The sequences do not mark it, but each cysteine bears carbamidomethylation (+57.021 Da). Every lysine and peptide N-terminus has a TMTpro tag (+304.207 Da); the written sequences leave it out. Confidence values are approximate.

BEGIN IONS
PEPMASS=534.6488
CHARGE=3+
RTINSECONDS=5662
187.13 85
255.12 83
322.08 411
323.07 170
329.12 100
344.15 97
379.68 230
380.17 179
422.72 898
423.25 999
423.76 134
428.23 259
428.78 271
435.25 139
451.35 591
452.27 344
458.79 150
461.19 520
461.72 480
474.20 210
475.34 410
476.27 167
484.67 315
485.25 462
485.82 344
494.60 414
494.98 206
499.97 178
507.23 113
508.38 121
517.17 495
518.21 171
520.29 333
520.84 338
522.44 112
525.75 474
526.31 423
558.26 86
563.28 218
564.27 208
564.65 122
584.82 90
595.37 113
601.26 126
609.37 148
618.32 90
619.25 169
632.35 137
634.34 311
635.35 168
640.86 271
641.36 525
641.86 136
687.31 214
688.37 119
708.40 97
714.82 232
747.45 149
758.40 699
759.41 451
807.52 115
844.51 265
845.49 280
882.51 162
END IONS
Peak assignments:
y2 322.08
y3 435.25
y4 563.28
y5 634.34
y6 747.45
y7 844.51
y7 2+ 423.25
b2 475.34
b4 687.31
b5 758.40
b6 2+ 428.23
b7 2+ 485.25
b8 2+ 520.29
b9 2+ 584.82
b10 2+ 641.36
b2 isotope 476.27
y5 isotope 635.35
b4 isotope 688.37
Best match: AVPDAPLAQLFR, probability 99%
Chemical formula: C68[13C]7H121N17[15N]2O19; Monoisotopic mass: 1600.9262 Da; Intensity explained: 35%; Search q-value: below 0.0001; Taxon: Streptomyces formicae; Order not shown by the fragments: A1-V2, P3-D4, F11-R12

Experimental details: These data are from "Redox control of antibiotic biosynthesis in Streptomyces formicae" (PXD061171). The origin of the sample is Streptomyces formicae. Sample conditions: material: whole-cell biomass; medium: SFM agar; time: 5 days growth. The protein sample was treated with trypsin for digestion. Note that the data were acquired on Orbitrap Eclipse with CID fragmentation. Expect fragment mass errors of up to 0.5 m/z.